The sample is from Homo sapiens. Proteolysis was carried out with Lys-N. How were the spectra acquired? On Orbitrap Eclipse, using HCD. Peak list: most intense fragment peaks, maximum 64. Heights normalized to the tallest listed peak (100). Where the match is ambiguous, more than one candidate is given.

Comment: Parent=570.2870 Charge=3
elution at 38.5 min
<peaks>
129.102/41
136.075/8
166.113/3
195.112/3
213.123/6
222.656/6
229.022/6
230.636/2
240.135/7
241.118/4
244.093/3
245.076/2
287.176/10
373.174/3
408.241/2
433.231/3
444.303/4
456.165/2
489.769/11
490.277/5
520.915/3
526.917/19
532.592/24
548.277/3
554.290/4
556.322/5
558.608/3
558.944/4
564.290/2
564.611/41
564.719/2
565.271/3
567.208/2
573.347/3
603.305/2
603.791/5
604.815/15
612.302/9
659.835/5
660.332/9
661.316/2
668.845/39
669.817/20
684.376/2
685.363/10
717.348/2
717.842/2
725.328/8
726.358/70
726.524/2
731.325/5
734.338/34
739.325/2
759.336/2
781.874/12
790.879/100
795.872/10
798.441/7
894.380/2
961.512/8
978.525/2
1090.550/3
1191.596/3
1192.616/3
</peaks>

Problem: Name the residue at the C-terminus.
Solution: L/I = leucine or isoleucine.

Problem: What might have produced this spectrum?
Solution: KEDQTEYLEERRI (firm, 99%)

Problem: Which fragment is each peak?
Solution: 136.075 = imm. Y | 222.656 = y3²⁺ | 240.135 = b2-H2O | 241.118 = b2-NH3 | 244.093 = DQ internal | 245.076 = ED internal | 287.176 = y4²⁺ | 373.174 = b3 | 408.241 = y6²⁺ | 444.303 = y3 | 489.769 = y7²⁺ | 554.290 = y8²⁺ | 556.322 = y4-NH3 | 564.290 = precursor-H2O³⁺ | 564.611 = precursor-NH3³⁺ | 573.347 = y4 | 604.815 = y9²⁺ | 659.835 = y10-H2O²⁺ | 660.332 = y10-NH3²⁺ | 668.845 = y10²⁺ | 684.376 = y5-H2O | 685.363 = y5-NH3 | 717.348 = y11-H2O²⁺ | 717.842 = y11-NH3²⁺ | 726.358 = y11²⁺ | 731.325 = b6 | 781.874 = y12-H2O²⁺ | 790.879 = y12²⁺ | 798.441 = y6-NH3 | 894.380 = b7 | 961.512 = y7-NH3 | 978.525 = y7 | 1090.550 = y8-NH3 | 1191.596 = y9-NH3